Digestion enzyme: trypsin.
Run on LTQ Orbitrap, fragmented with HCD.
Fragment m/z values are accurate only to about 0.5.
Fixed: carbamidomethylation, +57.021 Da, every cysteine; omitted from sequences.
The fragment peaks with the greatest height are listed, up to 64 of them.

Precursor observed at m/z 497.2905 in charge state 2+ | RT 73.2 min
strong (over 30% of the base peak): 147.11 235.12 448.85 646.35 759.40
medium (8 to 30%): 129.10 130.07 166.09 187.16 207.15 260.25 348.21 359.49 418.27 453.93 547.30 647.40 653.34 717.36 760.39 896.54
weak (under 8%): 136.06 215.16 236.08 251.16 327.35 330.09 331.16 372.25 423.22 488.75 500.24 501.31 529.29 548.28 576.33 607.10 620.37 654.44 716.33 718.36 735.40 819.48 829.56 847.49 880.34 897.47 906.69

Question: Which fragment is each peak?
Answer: 448.85: y8++; 235.12: b2; 759.40: y7; 147.11: y1; 646.35: y6; 760.39: y7 isotope; 129.10: y1-H2O; 207.15: a2; 896.54: y8; 260.25: y2; 547.30: y5; 647.40: y6 isotope; 418.27: y4; 717.36: b7-NH3; 348.21: b3; 716.33: b7-H2O; 847.49: b8; 897.47: y8 isotope; 576.33: b5; 330.09: b3-H2O; 529.29: y5-H2O; 819.48: a8; 829.56: b8-H2O

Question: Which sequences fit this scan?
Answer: PHLVESALK
Est. probability: 99%